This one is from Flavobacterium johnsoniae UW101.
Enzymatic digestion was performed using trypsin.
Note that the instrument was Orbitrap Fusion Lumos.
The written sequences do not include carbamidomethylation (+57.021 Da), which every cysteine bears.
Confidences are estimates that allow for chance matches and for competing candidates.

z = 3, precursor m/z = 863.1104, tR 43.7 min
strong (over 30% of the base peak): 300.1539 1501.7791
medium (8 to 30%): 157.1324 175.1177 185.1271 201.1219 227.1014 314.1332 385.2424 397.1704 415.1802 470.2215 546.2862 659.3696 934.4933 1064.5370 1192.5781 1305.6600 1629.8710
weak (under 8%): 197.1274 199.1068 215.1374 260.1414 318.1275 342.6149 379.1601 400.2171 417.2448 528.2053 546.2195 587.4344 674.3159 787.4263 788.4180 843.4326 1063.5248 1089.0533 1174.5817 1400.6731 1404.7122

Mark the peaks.
  175.1177 y_1 +R
  417.2448 y_3 +LE
  546.2862 y_4 +E
  659.3696 y_5 +I
  787.4263 y_6 +Q
  934.4933 y_7 +F
  1192.5781 y_9 +EE
  1305.6600 y_10 +I
  1501.7791 y_12 +PV
  1629.8710 y_13 +K
  185.1271 b_2 +IA
  300.1539 b_3 +D
  400.2171 y_3-NH3
  157.1324 a_2
  197.1274 int PV
  199.1068 int PE-CO
  227.1014 int PE
  260.1414 int MK
  314.1332 int PES
  318.1275 int EST
  415.1802 int PEST
  546.2195 int PESTM
  674.3159 int PESTMK

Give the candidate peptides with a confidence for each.
IADIPESTMKPVIEEFQIELER
P(correct): 0.99

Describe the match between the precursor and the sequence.
m/z (calc) = 863.1156; error = -6.1 ppm.

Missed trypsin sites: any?
Zero missed sites.